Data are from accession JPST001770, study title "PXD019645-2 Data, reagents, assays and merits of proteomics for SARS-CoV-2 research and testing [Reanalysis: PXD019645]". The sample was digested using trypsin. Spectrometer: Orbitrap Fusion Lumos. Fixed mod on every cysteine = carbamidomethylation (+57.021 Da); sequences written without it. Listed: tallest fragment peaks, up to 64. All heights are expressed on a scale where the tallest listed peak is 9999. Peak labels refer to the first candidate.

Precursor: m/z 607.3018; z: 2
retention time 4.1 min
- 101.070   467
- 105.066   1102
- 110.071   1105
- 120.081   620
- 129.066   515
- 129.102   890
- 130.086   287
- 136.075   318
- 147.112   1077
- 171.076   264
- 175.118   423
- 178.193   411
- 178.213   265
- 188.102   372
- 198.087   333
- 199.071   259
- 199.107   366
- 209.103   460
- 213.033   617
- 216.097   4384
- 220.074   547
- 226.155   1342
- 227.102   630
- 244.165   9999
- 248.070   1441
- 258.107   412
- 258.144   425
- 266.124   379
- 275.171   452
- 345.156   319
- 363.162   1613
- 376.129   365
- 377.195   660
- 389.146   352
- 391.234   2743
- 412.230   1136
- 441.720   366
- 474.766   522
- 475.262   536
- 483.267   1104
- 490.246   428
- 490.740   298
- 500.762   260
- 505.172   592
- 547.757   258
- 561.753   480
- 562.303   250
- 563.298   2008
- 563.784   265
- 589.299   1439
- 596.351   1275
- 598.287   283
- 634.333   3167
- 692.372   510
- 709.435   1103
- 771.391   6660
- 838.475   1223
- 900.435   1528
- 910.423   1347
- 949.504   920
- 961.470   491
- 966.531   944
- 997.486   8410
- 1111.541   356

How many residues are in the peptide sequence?
The peptide has 10 residues.

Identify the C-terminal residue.
The residue is lysine (K).

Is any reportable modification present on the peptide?
No, there is none to report.

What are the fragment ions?
y1 (147.112), y2 (275.171), y3 (412.230), y4 (483.267), y5 (596.351), y6 (709.435), y7 (838.475), y8 (966.531), y9²⁺ (563.784), b2 (248.070), b3 (376.129), b4 (505.172), y1-H2O (129.102), y1-NH3 (130.086), y2-NH3 (258.144), y8-NH3 (949.504), y8-H2O²⁺ (474.766), y8-NH3²⁺ (475.262), a2 (220.074), imm. Q (101.070), imm. H (110.071)

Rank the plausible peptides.
SCQEILAHQK
Reliability: 0.99
Other possibilities: none

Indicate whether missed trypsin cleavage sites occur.
Zero missed sites.

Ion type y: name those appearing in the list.
y1, y2, y3, y4, y5, y6, y7, y8 and y9.